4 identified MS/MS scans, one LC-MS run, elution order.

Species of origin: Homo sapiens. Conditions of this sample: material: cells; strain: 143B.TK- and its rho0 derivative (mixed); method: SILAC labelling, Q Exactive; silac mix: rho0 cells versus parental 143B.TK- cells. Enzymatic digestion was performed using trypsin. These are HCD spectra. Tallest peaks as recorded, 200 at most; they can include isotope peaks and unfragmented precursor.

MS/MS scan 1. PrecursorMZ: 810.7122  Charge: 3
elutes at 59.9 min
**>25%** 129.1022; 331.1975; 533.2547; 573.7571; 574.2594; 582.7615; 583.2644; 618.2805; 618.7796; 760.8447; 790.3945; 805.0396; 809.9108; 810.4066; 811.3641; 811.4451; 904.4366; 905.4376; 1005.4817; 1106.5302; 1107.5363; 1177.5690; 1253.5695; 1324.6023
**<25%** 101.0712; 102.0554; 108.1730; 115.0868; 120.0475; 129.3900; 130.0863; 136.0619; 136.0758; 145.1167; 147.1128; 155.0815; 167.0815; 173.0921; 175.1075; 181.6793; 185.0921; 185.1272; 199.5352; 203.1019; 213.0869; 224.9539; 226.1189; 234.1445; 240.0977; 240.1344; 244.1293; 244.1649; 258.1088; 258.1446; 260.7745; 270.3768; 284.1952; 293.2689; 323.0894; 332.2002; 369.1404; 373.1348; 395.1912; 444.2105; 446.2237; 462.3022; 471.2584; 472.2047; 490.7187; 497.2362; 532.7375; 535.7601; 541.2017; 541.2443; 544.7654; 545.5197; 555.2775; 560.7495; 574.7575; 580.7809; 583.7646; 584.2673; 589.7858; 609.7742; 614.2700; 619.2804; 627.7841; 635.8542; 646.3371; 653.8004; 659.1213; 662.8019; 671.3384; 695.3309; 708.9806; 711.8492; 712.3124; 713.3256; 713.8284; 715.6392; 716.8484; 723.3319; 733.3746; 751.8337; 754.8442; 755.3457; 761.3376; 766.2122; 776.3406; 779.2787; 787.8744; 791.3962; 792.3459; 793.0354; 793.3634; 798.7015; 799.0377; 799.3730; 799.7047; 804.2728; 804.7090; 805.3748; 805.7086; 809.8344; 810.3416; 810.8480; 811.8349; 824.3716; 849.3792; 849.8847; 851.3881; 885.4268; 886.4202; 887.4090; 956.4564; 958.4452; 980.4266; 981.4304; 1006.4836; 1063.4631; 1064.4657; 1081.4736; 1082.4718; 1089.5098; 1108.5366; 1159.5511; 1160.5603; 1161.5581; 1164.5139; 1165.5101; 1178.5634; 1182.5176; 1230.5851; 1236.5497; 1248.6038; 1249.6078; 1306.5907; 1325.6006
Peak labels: 147.11 [y1 +K], 234.14 [y2 +S], 331.20 [y3 +P], 446.22 [y4 +D], 533.25 [y5 +S], 646.34 [y6 +L], 733.37 [y7 +S], 790.39 [y8 +G], 904.44 [y9 +N], 1005.48 [y10 +T], 1106.53 [y11 +T], 1177.57 [y12 +A], 1248.60 [y13 +A], 240.10 [b2 +(-17.03)-QQ], 369.14 [b3 +E], 497.24 [b4 +K], 723.33 [b6 +PE], 851.39 [b8 +GA], 980.43 [b9 +E], 490.72 [b9²⁺], 1081.47 [b10 +T], 541.24 [b10²⁺], 1182.52 [b11 +T], 1253.57 [b12 +A], 1324.60 [b13 +A], 662.80 [b13²⁺], 713.33 [b14²⁺ +T], 849.38 [b17²⁺ +TNG], 129.10 [y1-H2O], 130.09 [y1-NH3], 887.41 [y9-NH3], 444.21 [y9-NH3²⁺], 1089.51 [y11-NH3], 544.77 [y11-H2O²⁺], 1159.55 [y12-H2O], 580.78 [y12-NH3²⁺], 1230.59 [y13-H2O], 716.85 [y15-H2O²⁺], 958.45 [y20-H2O²⁺], 1063.46 [b10-H2O], 1164.51 [b11-H2O], 582.76 [b11-H2O²⁺], 1236.55 [b12-NH3], 618.28 [b12-H2O²⁺], 1306.59 [b13-H2O], 653.80 [b13-H2O²⁺], 754.84 [b15-H2O²⁺], 695.33 [a6], 804.71 [parent-H2O³⁺], 155.08 [internal TA-H2O], 167.08 [internal PS-H2O], 173.09 [internal TA], 175.11 [internal TT-CO], 185.09 [internal PS], 203.10 [internal TT], 213.09 [internal DP], 226.12 [internal TAA-H2O], 240.13 [internal EK-H2O], 244.13 [internal TAA], 258.11 [internal QE], 258.14 [internal EK], 101.07 [immonium Q], 102.06 [immonium E], 332.20 [y3 M+1], 583.26 [b11-H2O²⁺ M+1], 583.76 [b11-H2O²⁺ M+2], 584.27 [b11-H2O²⁺ M+3], 618.78 [b12-H2O²⁺ M+1], 619.28 [b12-H2O²⁺ M+2], 713.83 [b14²⁺ M+1], 755.35 [b15-H2O²⁺ M+1], 791.40 [y8 M+1], 805.04 [parent-H2O³⁺ M+1], 805.37 [parent-H2O³⁺ M+2], 805.71 [parent-H2O³⁺ M+3], 849.88 [b17²⁺ M+1], 905.44 [y9 M+1], 981.43 [b9 M+1], 1006.48 [y10 M+1], 1064.47 [b10-H2O M+1], 1082.47 [b10 M+1], 1107.54 [y11 M+1], 1108.54 [y11 M+2], 1165.51 [b11-H2O M+1], 1178.56 [y12 M+1], 1249.61 [y13 M+1], 1325.60 [b13 M+1]
Proposed peptide: (-17.03)-QQEKPEGAETTAATTNGSLSDPSK
Confidence: high
Also possible: nothing close
Modifications: cyclisation to pyroglutamate on the N-terminus
Chemical formula: C99H160N28O43
Monoisotopic mass: 2429.1194 Da
Precursor error: -1.9 ppm
Backbone bonds with an ion: 20 of 23
Species: Homo sapiens

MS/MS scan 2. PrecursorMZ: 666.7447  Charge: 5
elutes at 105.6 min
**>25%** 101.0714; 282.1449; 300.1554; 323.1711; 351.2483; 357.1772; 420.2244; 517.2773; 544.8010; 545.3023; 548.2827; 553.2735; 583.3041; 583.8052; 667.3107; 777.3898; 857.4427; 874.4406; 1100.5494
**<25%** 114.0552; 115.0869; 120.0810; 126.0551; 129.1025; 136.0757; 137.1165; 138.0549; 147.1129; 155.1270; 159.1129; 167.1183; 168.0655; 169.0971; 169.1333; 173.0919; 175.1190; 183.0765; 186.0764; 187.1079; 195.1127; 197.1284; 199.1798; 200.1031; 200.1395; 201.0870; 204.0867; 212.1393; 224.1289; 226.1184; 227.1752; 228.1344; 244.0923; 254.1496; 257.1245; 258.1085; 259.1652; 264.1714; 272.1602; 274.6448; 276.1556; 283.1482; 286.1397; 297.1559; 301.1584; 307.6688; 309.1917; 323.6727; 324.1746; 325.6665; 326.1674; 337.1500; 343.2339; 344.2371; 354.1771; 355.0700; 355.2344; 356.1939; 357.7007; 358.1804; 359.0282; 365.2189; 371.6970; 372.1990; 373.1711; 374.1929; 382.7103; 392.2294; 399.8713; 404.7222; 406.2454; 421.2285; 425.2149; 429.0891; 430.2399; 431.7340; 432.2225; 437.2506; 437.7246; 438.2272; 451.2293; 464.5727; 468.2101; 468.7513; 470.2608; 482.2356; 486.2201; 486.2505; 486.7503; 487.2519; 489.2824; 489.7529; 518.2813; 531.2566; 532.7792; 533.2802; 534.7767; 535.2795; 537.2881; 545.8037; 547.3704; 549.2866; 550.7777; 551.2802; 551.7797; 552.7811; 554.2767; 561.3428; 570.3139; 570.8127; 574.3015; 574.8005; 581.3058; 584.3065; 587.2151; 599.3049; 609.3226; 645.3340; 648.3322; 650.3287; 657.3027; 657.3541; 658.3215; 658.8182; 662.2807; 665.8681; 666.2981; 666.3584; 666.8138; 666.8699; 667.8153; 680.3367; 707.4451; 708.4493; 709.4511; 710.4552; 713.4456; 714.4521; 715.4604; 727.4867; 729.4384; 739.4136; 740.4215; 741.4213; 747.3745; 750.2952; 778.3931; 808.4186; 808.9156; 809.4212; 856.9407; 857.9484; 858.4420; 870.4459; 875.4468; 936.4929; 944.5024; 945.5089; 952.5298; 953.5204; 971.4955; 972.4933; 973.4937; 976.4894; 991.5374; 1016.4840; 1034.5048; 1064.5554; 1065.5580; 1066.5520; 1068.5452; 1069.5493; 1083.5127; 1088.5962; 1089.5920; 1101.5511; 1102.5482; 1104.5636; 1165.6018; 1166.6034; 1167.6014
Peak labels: 175.12 [y1 +R], 430.24 [y4 +SPA], 680.34 [y6 +SY], 777.39 [y7 +P], 874.44 [y8 +P], 437.72 [y8²⁺], 971.50 [y9 +P], 486.25 [y9²⁺], 1068.55 [y10 +P], 534.78 [y10²⁺], 1165.60 [y11 +P], 583.30 [y11²⁺], 808.42 [y15²⁺], 856.94 [y16²⁺ +P], 169.10 [b2 +AP], 297.16 [b3 +Q], 425.21 [b4 +Q], 553.27 [b5 +Q], 650.33 [b6 +P], 747.37 [b7 +P], 1100.55 [b10 +PQQ], 574.30 [y11-H2O²⁺], 1083.51 [b10-NH3], 282.14 [internal PPS], 323.17 [internal QPP], 354.18 [internal PQQ], 420.22 [internal QPPP], 451.23 [internal QQPP], 482.24 [internal PQQQ], 517.28 [internal PPPPQ], 548.28 [internal PPPQQ], 645.33 [internal PPPQQP], 101.07 [immonium Q], 136.08 [immonium Y], 283.15 [internal PPS M+1], 324.17 [internal QPP M+1], 421.23 [internal QPPP M+1], 438.23 [y8²⁺ M+1], 486.75 [y9²⁺ M+1], 487.25 [y9²⁺ M+2], 518.28 [internal PPPPQ M+1], 535.28 [y10²⁺ M+1], 549.29 [internal PPPQQ M+1], 554.28 [b5 M+1], 574.80 [y11-H2O²⁺ M+1], 583.81 [y11²⁺ M+1], 584.31 [y11²⁺ M+2], 778.39 [y7 M+1], 808.92 [y15²⁺ M+1], 809.42 [y15²⁺ M+2], 857.44 [y16²⁺ M+1], 857.95 [y16²⁺ M+2], 875.45 [y8 M+1], 972.49 [y9 M+1], 973.49 [y9 M+2], 1069.55 [y10 M+1], 1101.55 [b10 M+1], 1102.55 [b10 M+2], 1166.60 [y11 M+1], 1167.60 [y11 M+2]
Proposed peptide: APQQQPPPQQPPPPQPPPQQPPPPPSYSPAR selected as M+1
Confidence: fairly high
Also possible: nothing close
Modifications: none
Chemical formula: C152H226N42O43
Monoisotopic mass: 3327.6789 Da
Backbone bonds with an ion: 17 of 30
Species: Homo sapiens

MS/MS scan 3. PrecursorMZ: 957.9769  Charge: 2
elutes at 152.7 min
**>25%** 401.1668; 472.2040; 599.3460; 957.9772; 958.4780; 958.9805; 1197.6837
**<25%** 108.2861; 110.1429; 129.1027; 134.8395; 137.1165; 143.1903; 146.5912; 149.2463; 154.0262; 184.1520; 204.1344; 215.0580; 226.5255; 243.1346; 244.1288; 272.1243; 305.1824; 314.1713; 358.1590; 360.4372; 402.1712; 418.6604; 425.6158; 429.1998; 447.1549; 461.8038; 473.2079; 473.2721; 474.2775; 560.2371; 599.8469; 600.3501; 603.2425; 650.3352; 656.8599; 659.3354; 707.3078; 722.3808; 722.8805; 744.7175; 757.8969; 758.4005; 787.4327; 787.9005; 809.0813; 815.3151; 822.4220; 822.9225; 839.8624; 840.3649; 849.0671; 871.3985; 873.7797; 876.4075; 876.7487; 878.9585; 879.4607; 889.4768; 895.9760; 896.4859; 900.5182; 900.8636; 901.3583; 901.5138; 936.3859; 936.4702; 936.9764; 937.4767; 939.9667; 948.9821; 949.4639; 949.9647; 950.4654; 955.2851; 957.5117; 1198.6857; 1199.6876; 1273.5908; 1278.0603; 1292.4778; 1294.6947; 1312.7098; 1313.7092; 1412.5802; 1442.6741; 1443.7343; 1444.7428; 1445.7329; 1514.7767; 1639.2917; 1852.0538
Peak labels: 204.13 [y2 +GK], 305.18 [y3 +T], 473.27 [y5 +PA], 659.34 [y7 +GE], 787.43 [y8 +K], 900.52 [y9 +L], 1197.68 [y12 +PSI], 599.35 [y12²⁺], 1312.71 [y13 +D], 656.86 [y13²⁺], 722.38 [y14²⁺ +M], 1514.78 [y15 +A], 757.90 [y15²⁺], 822.42 [y16²⁺ +E], 878.96 [y17²⁺ +I], 272.12 [b2 +(+43.01)-DI], 401.17 [b3 +E], 472.20 [b4 +A], 603.24 [b5 +M], 1442.67 [b13], 129.10 [y1-H2O], 1294.69 [y13-H2O], 876.41 [b17-NH3²⁺], 244.13 [a2], 949.46 [parent-NH3²⁺], 957.98 [parent²⁺], 243.13 [internal IE], 314.17 [internal IEA], 447.15 [internal EAMD], 402.17 [b3 M+1], 473.21 [b4 M+1], 474.28 [y5 M+1], 599.85 [y12²⁺ M+1], 600.35 [y12²⁺ M+2], 722.88 [y14²⁺ M+1], 758.40 [y15²⁺ M+1], 822.92 [y16²⁺ M+1], 879.46 [y17²⁺ M+1], 901.51 [y9 M+1], 949.96 [parent-NH3²⁺ M+1], 950.47 [parent-NH3²⁺ M+2], 958.48 [parent²⁺ M+1], 958.98 [parent²⁺ M+2], 1198.69 [y12 M+1], 1199.69 [y12 M+2], 1313.71 [y13 M+1]
Proposed peptide: (+43.01)-DIEAMDPSILKGEPATGK
Confidence: high
Also possible: nothing close
Modifications: carbamylation on the N-terminus
Chemical formula: C81H135N21O30S
Monoisotopic mass: 1913.9404 Da
Precursor error: -0.6 ppm
Backbone bonds with an ion: 12 of 17
Species: Homo sapiens

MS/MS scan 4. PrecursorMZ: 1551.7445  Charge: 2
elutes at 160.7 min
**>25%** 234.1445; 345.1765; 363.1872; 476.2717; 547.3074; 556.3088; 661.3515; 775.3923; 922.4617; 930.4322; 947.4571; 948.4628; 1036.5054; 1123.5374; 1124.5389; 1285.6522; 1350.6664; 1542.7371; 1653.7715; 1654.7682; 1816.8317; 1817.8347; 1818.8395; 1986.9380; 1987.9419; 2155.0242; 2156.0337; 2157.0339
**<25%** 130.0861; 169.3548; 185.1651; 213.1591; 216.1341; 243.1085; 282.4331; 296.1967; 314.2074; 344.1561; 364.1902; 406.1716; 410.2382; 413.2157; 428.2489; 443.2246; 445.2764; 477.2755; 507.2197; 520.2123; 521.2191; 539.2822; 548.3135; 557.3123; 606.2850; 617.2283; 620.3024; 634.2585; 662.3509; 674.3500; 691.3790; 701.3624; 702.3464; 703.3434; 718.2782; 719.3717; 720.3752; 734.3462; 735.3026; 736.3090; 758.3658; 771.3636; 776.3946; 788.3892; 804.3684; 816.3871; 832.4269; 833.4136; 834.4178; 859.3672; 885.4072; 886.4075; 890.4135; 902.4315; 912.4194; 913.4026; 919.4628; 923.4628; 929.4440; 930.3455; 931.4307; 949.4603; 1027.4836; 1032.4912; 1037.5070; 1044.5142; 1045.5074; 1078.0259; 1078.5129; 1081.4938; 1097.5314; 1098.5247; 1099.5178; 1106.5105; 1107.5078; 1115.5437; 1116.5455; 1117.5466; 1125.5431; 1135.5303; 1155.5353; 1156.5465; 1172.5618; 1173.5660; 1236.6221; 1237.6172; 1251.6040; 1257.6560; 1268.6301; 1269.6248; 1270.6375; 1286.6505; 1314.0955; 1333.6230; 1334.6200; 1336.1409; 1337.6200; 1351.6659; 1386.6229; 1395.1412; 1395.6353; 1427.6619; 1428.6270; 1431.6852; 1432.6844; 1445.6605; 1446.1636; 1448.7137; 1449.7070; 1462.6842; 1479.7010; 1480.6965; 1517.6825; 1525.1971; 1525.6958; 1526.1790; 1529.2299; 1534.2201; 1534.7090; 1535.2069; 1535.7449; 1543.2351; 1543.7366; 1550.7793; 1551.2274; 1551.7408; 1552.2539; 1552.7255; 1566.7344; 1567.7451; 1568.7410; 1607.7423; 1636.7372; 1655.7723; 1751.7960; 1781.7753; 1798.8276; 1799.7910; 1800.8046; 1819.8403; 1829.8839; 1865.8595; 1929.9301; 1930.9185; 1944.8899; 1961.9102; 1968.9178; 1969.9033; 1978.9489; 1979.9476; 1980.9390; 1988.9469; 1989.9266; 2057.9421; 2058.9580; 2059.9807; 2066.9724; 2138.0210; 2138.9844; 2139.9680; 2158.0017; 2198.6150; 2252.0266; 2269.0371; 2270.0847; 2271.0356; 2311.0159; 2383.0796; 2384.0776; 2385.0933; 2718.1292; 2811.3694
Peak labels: 234.14 [y2 +SK], 363.19 [y3 +E], 476.27 [y4 +L], 547.31 [y5 +A], 661.35 [y6 +N], 775.39 [y7 +N], 922.46 [y8 +F], 1036.51 [y9 +N], 1123.54 [y10 +S], 1236.62 [y11 +I], 1350.67 [y12 +N], 1479.70 [y13 +E], 1566.73 [y14 +S], 1653.77 [y15 +S], 1816.83 [y16 +Y], 1929.93 [y17 +L], 1986.94 [y18 +G], 2155.02 [y20 +PA], 1078.03 [y20²⁺], 1337.62 [y24²⁺], 213.16 [b2 +VI], 314.21 [b3 +T], 428.25 [b4 +N], 556.31 [b5 +Q], 719.37 [b6 +Y], 833.41 [b7 +N], 947.46 [b8 +N], 1044.51 [b9 +P], 1115.54 [b10 +A], 1172.56 [b11 +G], 1285.65 [b12 +L], 1448.71 [b13 +Y], 1535.74 [b14 +S], 1865.86 [b17 +SEN], 1978.95 [b18 +I], 130.09 [y1-NH3], 216.13 [y2-H2O], 345.18 [y3-H2O], 758.37 [y7-NH3], 1106.51 [y10-NH3], 1462.68 [y13-NH3], 1636.74 [y15-NH3], 1798.83 [y16-H2O], 1799.79 [y16-NH3], 1968.92 [y18-H2O], 1969.90 [y18-NH3], 2252.03 [y21-NH3], 296.20 [b3-H2O], 410.24 [b4-H2O], 539.28 [b5-NH3], 701.36 [b6-H2O], 702.35 [b6-NH3], 816.39 [b7-NH3], 929.44 [b8-H2O], 930.43 [b8-NH3], 1027.48 [b9-NH3], 1097.53 [b10-H2O], 1098.52 [b10-NH3], 1155.54 [b11-NH3], 1268.63 [b12-NH3], 1431.69 [b13-NH3], 1961.91 [b18-NH3], 185.17 [a2], 691.38 [a6], 919.46 [a8], 1257.66 [a12], 1542.74 [parent-NH3²⁺], 243.11 [internal NQ], 344.16 [internal TNQ], 406.17 [internal NQY], 413.22 [internal NNAL], 507.22 [internal TNQY], 520.21 [internal NQYN], 364.19 [y3 M+1], 477.28 [y4 M+1], 521.22 [internal NQYN M+1], 548.31 [y5 M+1], 557.31 [b5 M+1], 662.35 [y6 M+1], 703.34 [b6-NH3 M+1], 720.38 [b6 M+1], 776.39 [y7 M+1], 834.42 [b7 M+1], 923.46 [y8 M+1], 931.43 [b8-NH3 M+1], 948.46 [b8 M+1], 949.46 [b8 M+2], 1037.51 [y9 M+1], 1107.51 [y10-NH3 M+1], 1116.55 [b10 M+1], 1117.55 [b10 M+2], 1124.54 [y10 M+1], 1125.54 [y10 M+2], 1156.55 [b11-NH3 M+1], 1173.57 [b11 M+1], 1237.62 [y11 M+1], 1269.62 [b12-NH3 M+1], 1270.64 [b12-NH3 M+2], 1286.65 [b12 M+1], 1351.67 [y12 M+1], 1432.68 [b13-NH3 M+1], 1449.71 [b13 M+1], 1480.70 [y13 M+1], 1543.24 [parent-NH3²⁺ M+1], 1543.74 [parent-NH3²⁺ M+2], 1567.75 [y14 M+1], 1568.74 [y14 M+2], 1654.77 [y15 M+1], 1655.77 [y15 M+2], 1800.80 [y16-NH3 M+1], 1817.83 [y16 M+1], 1818.84 [y16 M+2], 1819.84 [y16 M+3], 1930.92 [y17 M+1], 1979.95 [b18 M+1], 1980.94 [b18 M+2], 1987.94 [y18 M+1], 1988.95 [y18 M+2], 2156.03 [y20 M+1], 2157.03 [y20 M+2]
Proposed peptide: VITNQYNNPAGLYSSENISNFNNALESK selected as M+1
Confidence: fairly high
Also possible: nothing close
Modifications: none
Chemical formula: C134H205N37O48
Monoisotopic mass: 3100.4738 Da
Backbone bonds with an ion: 25 of 27
Species: Homo sapiens